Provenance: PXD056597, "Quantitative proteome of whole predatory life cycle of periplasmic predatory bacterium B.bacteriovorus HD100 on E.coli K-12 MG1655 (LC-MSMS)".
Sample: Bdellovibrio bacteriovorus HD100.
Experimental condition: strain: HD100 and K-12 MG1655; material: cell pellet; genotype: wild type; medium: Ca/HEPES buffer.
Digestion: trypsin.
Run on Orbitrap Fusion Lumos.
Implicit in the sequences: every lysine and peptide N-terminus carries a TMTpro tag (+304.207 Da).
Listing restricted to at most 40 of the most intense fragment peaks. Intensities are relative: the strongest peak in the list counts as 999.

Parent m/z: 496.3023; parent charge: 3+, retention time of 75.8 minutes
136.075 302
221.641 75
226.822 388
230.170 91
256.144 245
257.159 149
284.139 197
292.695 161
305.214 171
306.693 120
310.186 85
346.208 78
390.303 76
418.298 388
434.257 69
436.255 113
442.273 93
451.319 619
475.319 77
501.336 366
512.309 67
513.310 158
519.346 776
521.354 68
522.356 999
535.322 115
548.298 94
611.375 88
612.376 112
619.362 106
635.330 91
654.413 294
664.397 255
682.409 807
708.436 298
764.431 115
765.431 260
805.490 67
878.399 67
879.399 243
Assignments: y1 (451.319), y2 (522.356), y3 (708.436), y4 (805.490), b1 (418.298), b2 (519.346), b3 (682.409), y3-NH3(2+) (346.208), b2-H2O (501.336), b3-H2O (664.397), a1 (390.303), a3 (654.413), internal PW-CO (256.144), internal PW (284.139), immonium Y (136.075), whole tag (305.214)
Sequences that fit:
#1 LTYPWAK, probability 99%
Modified residues: only the fixed ones | Monoisotopic mass: 1485.8841 Da | Error: +0.7 ppm | Intensity explained: 66% | Bond coverage: 6 of 6 | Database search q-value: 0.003 | Protein's organism: Bdellovibrio bacteriovorus | Precursor neutral mass: 1485.885 Da | Residues the ladder does not order: none